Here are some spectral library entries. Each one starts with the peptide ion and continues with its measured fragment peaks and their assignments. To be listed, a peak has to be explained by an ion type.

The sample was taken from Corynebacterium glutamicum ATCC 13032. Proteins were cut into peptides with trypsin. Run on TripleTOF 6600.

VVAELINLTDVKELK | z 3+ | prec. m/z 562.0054
pic 102.0542 / 166 "immonium E"
pic 129.1042 / 366 "y1-H2O"
pic 130.0851 / 175 "y1-NH3"
pic 147.1157 / 195 "y1"
pic 171.1493 / 999 "a2"
pic 260.1964 / 261 "y2"
pic 357.2132 / 274 "y6-H2O^2"
pic 371.2285 / 365 "y3-H2O"
pic 389.2439 / 195 "y3"
pic 399.2320 / 133 "b4"
pic 442.2709 / 142 "internal INLT"
pic 517.3365 / 265 "y4"
pic 832.4759 / 199 "y7"
pic 945.5680 / 166 "y8"
pic 1059.6136 / 299 "y9"
Reliability: 90%